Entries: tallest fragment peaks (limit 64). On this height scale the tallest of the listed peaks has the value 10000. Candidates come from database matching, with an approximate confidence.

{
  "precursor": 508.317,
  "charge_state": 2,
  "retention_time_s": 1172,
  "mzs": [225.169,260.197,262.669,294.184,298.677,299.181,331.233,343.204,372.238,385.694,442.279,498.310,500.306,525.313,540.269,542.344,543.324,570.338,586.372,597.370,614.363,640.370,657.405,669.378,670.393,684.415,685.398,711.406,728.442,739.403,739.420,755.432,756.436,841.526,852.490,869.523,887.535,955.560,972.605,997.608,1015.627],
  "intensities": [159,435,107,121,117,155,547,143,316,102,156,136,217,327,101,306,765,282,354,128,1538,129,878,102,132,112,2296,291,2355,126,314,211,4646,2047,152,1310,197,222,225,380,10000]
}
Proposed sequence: RLTATAAAIK [very high]
Modifications: none
Chemical formula: C44H82N14O13
Monoisotopic mass: 1014.6186 Da
Share of listed intensity explained: 86%
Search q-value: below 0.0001
Species: Caulobacter vibrioides
Precursor neutral mass: 1014.619 Da
Peak identities: 260.20: y_2, 298.68: b_6-H2O++, 331.23: y_3, 343.20: b_7++, 442.28: b_4, 525.31: b_5-H2O, 543.32: b_5, 586.37: a_6, 614.36: b_6, 657.41: a_7, 685.40: b_7, 728.44: a_8, 739.40: b_8-NH3, 756.44: b_8, 841.53: y_9-H2O, 852.49: b_9-NH3, 869.52: b_9, 1015.63: p

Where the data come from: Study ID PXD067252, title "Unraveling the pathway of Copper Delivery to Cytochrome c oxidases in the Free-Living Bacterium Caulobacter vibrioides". Species of origin: Caulobacter vibrioides NA1000. The sample: strain: NA1000; material: whole cells. The proteins had been digested by trypsin. The peptides were measured on timsTOF Pro.